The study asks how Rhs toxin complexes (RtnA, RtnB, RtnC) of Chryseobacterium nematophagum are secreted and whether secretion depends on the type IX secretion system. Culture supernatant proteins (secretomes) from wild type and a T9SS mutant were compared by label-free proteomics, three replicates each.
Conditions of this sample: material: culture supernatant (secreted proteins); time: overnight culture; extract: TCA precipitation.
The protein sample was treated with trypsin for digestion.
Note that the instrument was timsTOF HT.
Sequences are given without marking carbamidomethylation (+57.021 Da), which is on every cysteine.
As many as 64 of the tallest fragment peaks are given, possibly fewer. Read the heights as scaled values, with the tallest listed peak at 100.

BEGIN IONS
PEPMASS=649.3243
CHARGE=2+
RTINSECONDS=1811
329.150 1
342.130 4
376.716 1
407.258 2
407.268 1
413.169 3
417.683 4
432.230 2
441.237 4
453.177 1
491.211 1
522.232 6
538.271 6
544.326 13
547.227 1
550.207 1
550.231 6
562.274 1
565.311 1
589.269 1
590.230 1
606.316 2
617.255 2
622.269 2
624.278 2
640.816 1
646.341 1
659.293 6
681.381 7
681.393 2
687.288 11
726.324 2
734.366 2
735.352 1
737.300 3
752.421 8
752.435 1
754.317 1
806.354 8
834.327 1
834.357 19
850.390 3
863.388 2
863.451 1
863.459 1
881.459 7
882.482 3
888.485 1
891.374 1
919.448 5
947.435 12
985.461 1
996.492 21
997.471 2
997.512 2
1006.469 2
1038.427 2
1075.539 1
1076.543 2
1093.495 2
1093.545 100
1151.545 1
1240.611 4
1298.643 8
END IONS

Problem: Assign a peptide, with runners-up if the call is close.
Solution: GFPDEAHHFLK
Certainty: 0.99
Could also be: none found

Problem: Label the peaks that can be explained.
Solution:
- internal PDE, 342.130
- y6(2+), 376.716
- y3, 407.268
- internal PDEA, 413.169
- y7-18(2+), 432.230
- y7(2+), 441.237
- internal DEAH, 453.177
- y9-18(2+), 538.271
- y4, 544.326
- internal PDEAH, 550.231
- b6, 617.255
- precursor-17(2+), 640.816
- y5, 681.381
- internal PDEAHH, 687.288
- a7, 726.324
- y6, 752.421
- b7, 754.317
- y7-18, 863.451
- y7, 881.459
- b8, 891.374
- y8, 996.492
- y9-18, 1075.539
- y9-18 iso1, 1076.543
- y9, 1093.545
- b10, 1151.545
- y10, 1240.611

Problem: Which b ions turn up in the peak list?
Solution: b6, b7, b8 and b10.

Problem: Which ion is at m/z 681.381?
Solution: m/z: 681.381 | Ion: y5 | Description: the last 5 residues (HHFLK), charge 1+